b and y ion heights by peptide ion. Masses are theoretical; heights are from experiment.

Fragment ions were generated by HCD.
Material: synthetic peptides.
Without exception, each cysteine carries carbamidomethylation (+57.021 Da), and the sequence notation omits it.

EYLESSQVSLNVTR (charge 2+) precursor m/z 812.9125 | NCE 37
175.119;26 <y1>
276.167;17 <y2>
293.113;72 <b2>
375.235;10 <y3>
406.197;9 <b3>
489.278;18 <y4>
535.240;4 <b4>
602.362;16 <y5>
689.394;83 <y6>
788.462;53 <y7>
916.521;33 <y8>
1003.553;51 <y9>
1090.585;100 <y10>
1219.628;69 <y11>
1332.712;22 <y12>

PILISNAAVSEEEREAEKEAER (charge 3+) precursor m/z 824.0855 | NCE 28
175.119;5 <y1>
211.144;67 <b2>
324.228;67 <b3>
375.199;3 <y3>
437.312;14 <b4>
524.344;4 <b5>
559.283;2 <y9^2+>
623.805;4 <y10^2+>
632.336;3 <y5>
638.387;1 <b6>
688.326;2 <y11^2+>
709.424;3 <b7>
752.847;2 <y12^2+>
761.379;1 <y6>
780.461;1 <b8>
796.363;11 <y13^2+>
832.416;1 <y7>
845.898;10 <y14^2+>
881.416;21 <y15^2+>
916.935;15 <y16^2+>
961.458;1 <y8>
973.956;25 <y17^2+>
1017.472;98 <y18^2+>
1074.014;68 <y19^2+>
1117.560;1 <y9>
1130.556;100 <y20^2+>
1148.569;1 <b21^2+>
1187.098;9 <y21^2+>

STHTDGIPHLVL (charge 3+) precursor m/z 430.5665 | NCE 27
132.102;61 <y1>
189.087;2 <b2>
231.170;2 <y2>
289.687;4 <y5^2+>
300.125;4 <b6^2+>
326.146;5 <b3>
427.194;3 <b4>
473.723;100 <b9^2+>
481.313;6 <y4>
530.265;57 <b10^2+>
542.221;6 <b5>
578.366;81 <y5>
579.799;22 <b11^2+>
599.242;84 <b6>
712.326;15 <b7>
809.379;5 <b8>
946.438;3 <b9>

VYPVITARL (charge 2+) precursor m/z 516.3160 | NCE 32
132.102;4 <y1>
263.139;10 <b2>
359.240;4 <y3>
360.192;2 <b3>
385.250;59 <y7^2+>
459.260;1 <b4>
460.288;45 <y4>
466.782;2 <y8^2+>
573.372;90 <y5>
672.440;33 <y6>
769.493;100 <y7>
932.556;2 <y8>

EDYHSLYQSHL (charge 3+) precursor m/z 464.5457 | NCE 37
269.161;100 <y2>
356.193;52 <y3>
484.251;19 <y4>
492.749;5 <y8^2+>
545.199;5 <b4>
632.231;6 <b5>
647.315;17 <y5>
847.431;7 <y7>

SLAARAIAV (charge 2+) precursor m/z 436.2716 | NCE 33
118.086;12 <y1>
189.123;10 <y2>
201.123;16 <b2>
272.160;2 <b3>
285.672;1 <b6^2+>
499.299;5 <b5>
529.346;3 <y5>
570.336;11 <b6>
600.383;15 <y6>
671.420;100 <y7>
683.420;11 <b7>
754.457;10 <b8>
784.504;1 <y8>

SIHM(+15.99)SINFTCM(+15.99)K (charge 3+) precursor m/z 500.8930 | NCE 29
147.113;18 <y1>
201.123;10 <b2>
227.593;1 <y3^2+>
243.112;2 <b4^2+>
278.117;6 <y4^2+>
286.628;13 <b5^2+>
294.148;19 <y2>
338.182;19 <b3>
343.171;3 <b6^2+>
351.651;12 <y5^2+>
408.673;4 <y6^2+>
454.179;69 <y3>
465.215;2 <y7^2+>
473.726;6 <b8^2+>
485.218;26 <b4>
555.227;100 <y4>
572.250;78 <b5>
650.778;3 <y10^2+>
702.295;62 <y5>
816.338;79 <y6>
946.445;4 <b8>

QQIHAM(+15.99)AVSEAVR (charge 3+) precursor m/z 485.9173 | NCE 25
175.119;4 <y1>
254.137;1 <b4^2+>
257.124;2 <b2>
274.187;1 <y2>
281.153;5 <y5^2+>
330.687;2 <y6^2+>
345.224;15 <y3>
363.174;1 <b6^2+>
370.208;1 <b3>
398.692;5 <b7^2+>
439.724;5 <y8^2+>
448.226;2 <b8^2+>
474.267;15 <y4>
475.242;3 <y9^2+>
491.742;1 <b9^2+>
543.772;9 <y10^2+>
561.299;100 <y5>
578.305;1 <b5>
600.314;18 <y11^2+>
660.367;10 <y6>
664.343;3 <y12^2+>
731.405;10 <y7>
796.377;3 <b7>
949.477;3 <y9>